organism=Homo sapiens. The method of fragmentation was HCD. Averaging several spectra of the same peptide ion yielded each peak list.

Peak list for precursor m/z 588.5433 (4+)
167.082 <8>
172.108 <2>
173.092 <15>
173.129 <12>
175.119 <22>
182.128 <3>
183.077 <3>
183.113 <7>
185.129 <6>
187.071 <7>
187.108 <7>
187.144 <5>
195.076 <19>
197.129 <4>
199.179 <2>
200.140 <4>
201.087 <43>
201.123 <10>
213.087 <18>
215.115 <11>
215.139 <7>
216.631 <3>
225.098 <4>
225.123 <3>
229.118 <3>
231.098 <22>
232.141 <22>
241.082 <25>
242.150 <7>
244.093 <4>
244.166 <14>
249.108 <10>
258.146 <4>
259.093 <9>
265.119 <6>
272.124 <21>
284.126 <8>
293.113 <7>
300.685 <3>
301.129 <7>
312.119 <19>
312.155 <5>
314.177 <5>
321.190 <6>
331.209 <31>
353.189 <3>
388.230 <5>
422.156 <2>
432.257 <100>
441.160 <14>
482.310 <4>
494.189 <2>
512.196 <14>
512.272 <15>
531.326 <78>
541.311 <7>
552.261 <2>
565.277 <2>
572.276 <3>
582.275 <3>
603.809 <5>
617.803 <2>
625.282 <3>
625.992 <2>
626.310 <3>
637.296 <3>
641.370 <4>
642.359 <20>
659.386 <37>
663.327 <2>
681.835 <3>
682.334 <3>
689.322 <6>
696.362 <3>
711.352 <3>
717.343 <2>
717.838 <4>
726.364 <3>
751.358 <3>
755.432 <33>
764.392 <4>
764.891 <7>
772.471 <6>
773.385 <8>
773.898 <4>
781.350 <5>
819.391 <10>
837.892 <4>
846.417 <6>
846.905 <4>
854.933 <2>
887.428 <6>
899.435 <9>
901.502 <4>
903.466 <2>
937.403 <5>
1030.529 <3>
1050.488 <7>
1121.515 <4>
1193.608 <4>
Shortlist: {"EEAEALYHSKYEELQVTVGR": "99%"}
Elemental formula: C103H159N27O36
Monoisotopic mass: 2350.1441 Da
Protein: Keratin, type II cytoskeletal 2 epidermal (KRT2, P35908)
Position in protein: 365-384
Protein's organism: Homo sapiens
Stretches of unproven order: A3-L6, Y7-K10
Assigned peaks:
173.09: internal EA-CO
173.13: internal VT-CO
175.12: y(1)
183.08: internal EA-H2O
183.11: internal VT-H2O
185.13: internal AL
201.09: internal EA
201.12: internal VT
215.12: y(2)-NH3
216.63: y(4) 2+
225.10: internal HS
231.10: a(2)
232.14: y(2)
241.08: b(2)-H2O
242.15: internal LQ
258.15: internal TVG
259.09: b(2)
265.12: internal YE-CO
272.12: internal AEA
293.11: internal YE
301.13: internal YH
312.12: b(3)-H2O
314.18: y(3)-NH3
321.19: y(6)-H2O 2+
331.21: y(3)
353.19: internal HSK
422.16: internal YEE
432.26: y(4)
441.16: b(4)-H2O
512.20: b(5)-H2O
531.33: y(5)
625.28: b(6)-H2O
641.37: y(6)-H2O
642.36: y(6)-NH3
659.39: y(6)
696.36: y(12)-NH3 2+
726.36: b(19) 3+
755.43: y(7)-NH3
764.39: y(13)-H2O 2+
764.89: y(13)-NH3 2+
772.47: y(7)
781.35: b(13)-H2O 2+
837.89: b(14)-H2O 2+
846.42: y(14)-NH3 2+
846.91: b(14) 2+
854.93: y(14) 2+
901.50: y(8)
1030.53: y(9)
1193.61: y(10)